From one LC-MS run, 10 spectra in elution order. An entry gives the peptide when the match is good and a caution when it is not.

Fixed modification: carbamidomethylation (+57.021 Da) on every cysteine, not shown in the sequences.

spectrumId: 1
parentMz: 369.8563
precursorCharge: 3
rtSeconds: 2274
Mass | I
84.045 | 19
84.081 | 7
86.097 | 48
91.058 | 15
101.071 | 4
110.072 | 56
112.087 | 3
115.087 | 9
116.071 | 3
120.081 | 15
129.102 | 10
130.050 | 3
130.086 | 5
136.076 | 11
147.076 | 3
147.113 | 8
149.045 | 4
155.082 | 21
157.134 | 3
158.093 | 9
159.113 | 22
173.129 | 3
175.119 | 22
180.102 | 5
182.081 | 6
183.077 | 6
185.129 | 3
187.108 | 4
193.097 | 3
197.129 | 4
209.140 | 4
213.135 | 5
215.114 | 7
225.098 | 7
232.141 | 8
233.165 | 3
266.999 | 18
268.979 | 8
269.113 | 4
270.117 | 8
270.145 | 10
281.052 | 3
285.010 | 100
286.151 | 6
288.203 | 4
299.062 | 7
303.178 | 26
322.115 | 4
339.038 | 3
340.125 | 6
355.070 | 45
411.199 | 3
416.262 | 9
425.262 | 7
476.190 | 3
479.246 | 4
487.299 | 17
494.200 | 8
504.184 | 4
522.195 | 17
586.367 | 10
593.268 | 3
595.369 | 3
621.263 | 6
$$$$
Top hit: YYENIHIR
Confidence: favoured, 65%
Close rivals: something unlisted (outside chance, 35%)
Peaks accounted for: immonium E-H2O 84.045, immonium L/I 86.097, immonium H 110.072, immonium R-NH3 112.087, immonium Y 136.076, y1-NH3 158.093, y1 175.119, y3²⁺ 213.135, y2 288.203, y3 425.262

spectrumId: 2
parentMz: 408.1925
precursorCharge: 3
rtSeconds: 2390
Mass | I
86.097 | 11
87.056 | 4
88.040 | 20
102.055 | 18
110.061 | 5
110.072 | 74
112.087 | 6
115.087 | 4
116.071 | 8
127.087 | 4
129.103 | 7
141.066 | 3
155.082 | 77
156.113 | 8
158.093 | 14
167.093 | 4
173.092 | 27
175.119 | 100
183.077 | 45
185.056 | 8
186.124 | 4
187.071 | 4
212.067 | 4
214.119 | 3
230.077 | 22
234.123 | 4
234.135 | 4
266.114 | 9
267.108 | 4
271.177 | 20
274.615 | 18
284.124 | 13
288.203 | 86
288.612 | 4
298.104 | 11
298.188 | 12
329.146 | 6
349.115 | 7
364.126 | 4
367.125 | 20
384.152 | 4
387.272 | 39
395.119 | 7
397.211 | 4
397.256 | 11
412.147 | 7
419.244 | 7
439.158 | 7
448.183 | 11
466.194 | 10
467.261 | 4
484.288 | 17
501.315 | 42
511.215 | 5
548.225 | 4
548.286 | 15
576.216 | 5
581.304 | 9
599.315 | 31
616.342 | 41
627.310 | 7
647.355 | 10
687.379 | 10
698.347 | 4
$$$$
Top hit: HEDGHVEMLR
Confidence: secure, 99%
Peaks accounted for: immonium L/I 86.097, immonium D 88.040, immonium E 102.055, immonium H 110.072, immonium R-NH3 112.087, y1-NH3 158.093, y1 175.119, b2 267.108, y2-NH3 271.177, y2 288.203, b5²⁺ 288.612, b3-H2O 364.126, y3 419.244, b4 439.158, a5 548.225, y4 548.286, b5 576.216, y5 647.355
Likely also present: EADNVLR, charge 2, m/z 408.71; its peaks: y3 387.272, y4 501.315, y5 616.342, y6 687.379

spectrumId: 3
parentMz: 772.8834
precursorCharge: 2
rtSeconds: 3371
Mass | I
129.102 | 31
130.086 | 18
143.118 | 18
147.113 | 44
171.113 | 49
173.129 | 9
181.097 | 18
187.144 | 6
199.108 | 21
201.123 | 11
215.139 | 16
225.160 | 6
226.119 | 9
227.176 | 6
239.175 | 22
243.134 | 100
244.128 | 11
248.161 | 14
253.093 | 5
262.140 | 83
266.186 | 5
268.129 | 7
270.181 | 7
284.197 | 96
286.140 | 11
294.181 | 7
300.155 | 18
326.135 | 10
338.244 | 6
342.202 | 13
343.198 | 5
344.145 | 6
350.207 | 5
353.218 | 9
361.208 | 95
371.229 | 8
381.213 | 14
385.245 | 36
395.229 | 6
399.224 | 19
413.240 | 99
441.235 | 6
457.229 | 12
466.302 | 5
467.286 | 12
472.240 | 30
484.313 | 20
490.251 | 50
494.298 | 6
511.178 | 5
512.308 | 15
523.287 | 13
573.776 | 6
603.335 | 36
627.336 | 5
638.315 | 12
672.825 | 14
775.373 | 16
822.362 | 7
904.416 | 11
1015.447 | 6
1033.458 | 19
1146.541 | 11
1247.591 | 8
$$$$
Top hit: LSPTIEEHDFQTK
Confidence: secure, 98%
Peaks accounted for: y1-H2O 129.102, y1-NH3 130.086, y1 147.113, a2 173.129, b2 201.123, y2 248.161, SPT-H2O internal 268.129, a3 270.181, SPT internal 286.140, a4 371.229, b4-H2O 381.213, b4 399.224, PTIE internal 441.235, a5 484.313, b5-H2O 494.298, EEHD internal 511.178, b5 512.308, y4 523.287, y9²⁺ 573.776, y5 638.315, y11²⁺ 672.825, y6 775.373, y7 904.416, y8-H2O 1015.447, y8 1033.458, y9 1146.541, y10 1247.591

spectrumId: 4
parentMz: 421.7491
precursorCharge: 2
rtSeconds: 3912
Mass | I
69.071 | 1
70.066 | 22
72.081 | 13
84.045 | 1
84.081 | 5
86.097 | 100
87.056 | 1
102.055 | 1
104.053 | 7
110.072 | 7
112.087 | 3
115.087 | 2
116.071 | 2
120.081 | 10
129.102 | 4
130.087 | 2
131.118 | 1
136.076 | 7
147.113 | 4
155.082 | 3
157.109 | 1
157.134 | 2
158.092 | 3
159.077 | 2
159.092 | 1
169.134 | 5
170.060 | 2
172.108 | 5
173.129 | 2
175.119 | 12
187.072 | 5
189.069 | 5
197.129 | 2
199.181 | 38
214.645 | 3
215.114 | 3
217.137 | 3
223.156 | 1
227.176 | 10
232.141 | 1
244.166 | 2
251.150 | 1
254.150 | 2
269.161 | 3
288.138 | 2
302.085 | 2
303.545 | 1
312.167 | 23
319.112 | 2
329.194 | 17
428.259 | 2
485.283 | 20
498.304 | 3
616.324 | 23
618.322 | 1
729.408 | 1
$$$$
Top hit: LLMGVPGR
Confidence: secure, 99%
Peaks accounted for: immonium P 70.066, immonium V 72.081, immonium L/I 86.097, immonium M 104.053, immonium R-NH3 112.087, PG internal 155.082, y1-H2O 157.109, y1-NH3 158.092, VP-CO internal 169.134, y1 175.119, MG internal 189.069, VP internal 197.129, a2 199.181, y2-NH3 215.114, b2 227.176, y2 232.141, GVP internal 254.150, MGV internal 288.138, y3-NH3 312.167, y3 329.194, y4 428.259, y5 485.283, y6 616.324, y7 729.408

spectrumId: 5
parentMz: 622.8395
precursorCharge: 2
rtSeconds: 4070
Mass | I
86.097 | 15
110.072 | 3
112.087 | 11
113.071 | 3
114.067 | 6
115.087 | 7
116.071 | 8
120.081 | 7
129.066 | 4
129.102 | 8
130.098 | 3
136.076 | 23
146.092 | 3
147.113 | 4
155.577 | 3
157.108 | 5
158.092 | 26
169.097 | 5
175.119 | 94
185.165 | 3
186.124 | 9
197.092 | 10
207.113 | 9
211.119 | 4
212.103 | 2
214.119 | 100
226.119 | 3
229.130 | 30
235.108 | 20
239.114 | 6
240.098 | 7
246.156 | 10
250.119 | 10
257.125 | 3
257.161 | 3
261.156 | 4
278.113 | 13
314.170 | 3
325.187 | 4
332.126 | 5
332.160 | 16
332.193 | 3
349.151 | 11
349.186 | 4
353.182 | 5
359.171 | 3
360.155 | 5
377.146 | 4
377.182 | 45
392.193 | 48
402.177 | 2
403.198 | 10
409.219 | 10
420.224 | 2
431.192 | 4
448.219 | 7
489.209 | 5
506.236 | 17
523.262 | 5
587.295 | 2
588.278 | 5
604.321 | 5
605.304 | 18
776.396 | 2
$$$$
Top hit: QQIVLEAMANK
Confidence: probable, 90%
Peaks accounted for: immonium L/I 86.097, y1-H2O 129.102, y1 147.113, a2 229.130, b2-H2O 239.114, b2-NH3 240.098, b2 257.125, y2 261.156, y6²⁺ 332.160, y3 332.193, b3-NH3 353.182, y7 776.396

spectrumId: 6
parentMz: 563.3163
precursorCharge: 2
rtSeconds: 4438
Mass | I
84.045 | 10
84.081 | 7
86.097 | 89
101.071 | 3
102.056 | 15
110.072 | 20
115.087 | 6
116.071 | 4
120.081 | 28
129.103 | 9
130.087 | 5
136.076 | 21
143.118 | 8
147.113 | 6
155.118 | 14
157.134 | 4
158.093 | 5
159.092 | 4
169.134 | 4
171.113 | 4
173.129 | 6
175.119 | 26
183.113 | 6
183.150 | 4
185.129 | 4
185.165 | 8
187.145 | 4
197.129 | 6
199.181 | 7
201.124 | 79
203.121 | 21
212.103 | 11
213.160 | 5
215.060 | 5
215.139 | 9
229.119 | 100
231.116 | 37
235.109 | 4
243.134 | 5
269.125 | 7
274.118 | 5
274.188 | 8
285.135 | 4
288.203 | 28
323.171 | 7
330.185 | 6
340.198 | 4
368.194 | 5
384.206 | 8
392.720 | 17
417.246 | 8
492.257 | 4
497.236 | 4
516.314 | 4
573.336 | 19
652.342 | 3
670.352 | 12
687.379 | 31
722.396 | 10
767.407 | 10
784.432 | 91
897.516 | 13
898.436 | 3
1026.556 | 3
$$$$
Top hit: VELPNGVELR
Confidence: secure, 99%
Peaks accounted for: immonium E-H2O 84.045, immonium L/I 86.097, immonium E 102.056, y1-NH3 158.093, y1 175.119, a2 201.124, PN internal 212.103, EL-CO internal 215.139, b2 229.119, EL internal 243.134, PNG internal 269.125, y2 288.203, PNGV internal 368.194, y7-NH3²⁺ 384.206, y7²⁺ 392.720, y3 417.246, PNGVE internal 497.236, y4 516.314, y5 573.336, y6-NH3 670.352, y6 687.379, y7-NH3 767.407, y7 784.432, y8 897.516, y9 1026.556

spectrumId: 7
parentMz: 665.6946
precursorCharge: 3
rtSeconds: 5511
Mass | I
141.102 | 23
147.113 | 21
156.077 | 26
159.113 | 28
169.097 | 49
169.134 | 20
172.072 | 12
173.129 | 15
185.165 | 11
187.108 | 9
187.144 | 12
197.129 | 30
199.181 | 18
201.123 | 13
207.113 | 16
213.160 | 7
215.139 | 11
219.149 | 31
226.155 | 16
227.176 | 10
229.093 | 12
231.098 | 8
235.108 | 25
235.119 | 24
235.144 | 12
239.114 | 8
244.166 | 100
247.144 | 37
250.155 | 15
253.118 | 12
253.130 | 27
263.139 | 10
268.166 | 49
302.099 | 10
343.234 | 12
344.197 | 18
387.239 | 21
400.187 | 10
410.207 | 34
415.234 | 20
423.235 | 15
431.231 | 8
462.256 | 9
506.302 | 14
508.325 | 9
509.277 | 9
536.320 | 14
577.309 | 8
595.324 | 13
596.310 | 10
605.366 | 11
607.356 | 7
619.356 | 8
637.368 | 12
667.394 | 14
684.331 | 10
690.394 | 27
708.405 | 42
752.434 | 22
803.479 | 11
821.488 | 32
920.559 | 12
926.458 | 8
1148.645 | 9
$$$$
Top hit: LLTVTEAELVEIHDIGDK
Confidence: uncertain, 60%
Close rivals: something unlisted (uncertain, 40%)
Peaks accounted for: y1 147.113, a2 199.181, b2 227.176, y6 684.331, y8 926.458

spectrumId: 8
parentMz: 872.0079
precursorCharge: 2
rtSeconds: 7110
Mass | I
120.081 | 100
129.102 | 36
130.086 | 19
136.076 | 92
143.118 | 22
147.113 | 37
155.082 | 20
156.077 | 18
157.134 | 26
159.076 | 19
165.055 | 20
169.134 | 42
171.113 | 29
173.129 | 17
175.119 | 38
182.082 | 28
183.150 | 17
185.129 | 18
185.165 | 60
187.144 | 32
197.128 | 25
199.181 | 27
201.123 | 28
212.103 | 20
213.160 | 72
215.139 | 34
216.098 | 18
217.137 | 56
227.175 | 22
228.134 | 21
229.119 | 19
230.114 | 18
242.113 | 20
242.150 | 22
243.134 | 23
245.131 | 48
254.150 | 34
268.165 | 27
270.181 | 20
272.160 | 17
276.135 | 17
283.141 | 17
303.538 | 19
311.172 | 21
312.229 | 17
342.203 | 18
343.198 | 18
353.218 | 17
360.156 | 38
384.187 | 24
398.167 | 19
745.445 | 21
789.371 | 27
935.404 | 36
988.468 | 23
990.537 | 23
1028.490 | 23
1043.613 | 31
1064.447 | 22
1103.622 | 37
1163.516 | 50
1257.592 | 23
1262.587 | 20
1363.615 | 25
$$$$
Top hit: IMITGALGQIGTELVVK
Confidence: probable, 90%
Peaks accounted for: y1-H2O 129.102, y1-NH3 130.086, y1 147.113, a2 217.137, b2 245.131, y7 745.445, y10 1043.613

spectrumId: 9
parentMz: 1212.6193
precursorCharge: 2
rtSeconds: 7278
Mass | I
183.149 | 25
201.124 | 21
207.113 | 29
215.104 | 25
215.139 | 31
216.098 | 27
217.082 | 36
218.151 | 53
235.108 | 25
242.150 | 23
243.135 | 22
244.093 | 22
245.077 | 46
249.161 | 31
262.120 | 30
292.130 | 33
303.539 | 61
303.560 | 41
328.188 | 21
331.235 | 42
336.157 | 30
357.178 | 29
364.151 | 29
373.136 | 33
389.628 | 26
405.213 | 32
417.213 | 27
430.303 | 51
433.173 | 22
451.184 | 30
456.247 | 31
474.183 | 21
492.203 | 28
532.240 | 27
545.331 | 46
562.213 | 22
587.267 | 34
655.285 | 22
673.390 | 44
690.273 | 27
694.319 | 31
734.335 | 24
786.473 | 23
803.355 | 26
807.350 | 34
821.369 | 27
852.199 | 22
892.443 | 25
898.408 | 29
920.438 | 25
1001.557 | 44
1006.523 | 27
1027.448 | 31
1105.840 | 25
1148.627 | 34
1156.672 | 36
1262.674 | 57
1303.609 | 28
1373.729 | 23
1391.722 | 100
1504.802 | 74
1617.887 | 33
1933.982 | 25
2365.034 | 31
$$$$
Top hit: VSFTDEQLIENFNTLQDVLAK
Confidence: secure, 99%
Peaks accounted for: y2-NH3 201.124, y2 218.151, DVL internal 328.188, y3 331.235, SFT internal 336.157, IEN internal 357.178, FTD internal 364.151, DEQ internal 373.136, b4-H2O 417.213, y4 430.303, SFTD internal 451.184, LQDV internal 456.247, TDEQ internal 474.183, b5-H2O 532.240, y5 545.331, y6 673.390, y7 786.473, b7 807.350, a8 892.443, b8 920.438, y9 1001.557, y10 1148.627, y11 1262.674, y12 1391.722, y13 1504.802, y14 1617.887

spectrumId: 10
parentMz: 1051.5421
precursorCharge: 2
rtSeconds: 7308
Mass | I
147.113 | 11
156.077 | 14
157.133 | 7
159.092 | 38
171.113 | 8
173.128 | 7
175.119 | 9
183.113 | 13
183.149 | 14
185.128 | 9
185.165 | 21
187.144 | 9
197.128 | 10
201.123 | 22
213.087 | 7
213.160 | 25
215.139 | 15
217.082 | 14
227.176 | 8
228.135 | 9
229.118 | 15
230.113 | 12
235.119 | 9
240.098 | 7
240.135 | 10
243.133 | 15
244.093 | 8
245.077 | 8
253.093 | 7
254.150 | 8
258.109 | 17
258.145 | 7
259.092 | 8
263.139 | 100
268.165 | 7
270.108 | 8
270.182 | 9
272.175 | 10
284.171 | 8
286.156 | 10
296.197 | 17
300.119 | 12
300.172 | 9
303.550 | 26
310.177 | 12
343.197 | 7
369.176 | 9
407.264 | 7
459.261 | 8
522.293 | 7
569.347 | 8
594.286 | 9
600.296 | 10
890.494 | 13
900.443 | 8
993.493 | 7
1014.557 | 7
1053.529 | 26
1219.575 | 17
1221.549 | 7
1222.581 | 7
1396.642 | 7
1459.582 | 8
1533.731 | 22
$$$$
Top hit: IGVWIGSGIGGMETFEIAHK
Confidence: probable, 90%
Peaks accounted for: y1 147.113, immonium W 159.092, b2 171.113, b3 270.182, y2 284.171, b5 569.347, y11 1219.575, y15 1533.731

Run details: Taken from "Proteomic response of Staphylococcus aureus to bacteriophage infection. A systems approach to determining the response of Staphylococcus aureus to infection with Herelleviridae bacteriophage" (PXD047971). Origin (species): Staphylococcus aureus. Conditions of this sample: strain: SA191REV (sequence type 239); material: cells; medium: LB. Digestion: trypsin. Which instrument? Q Exactive HF.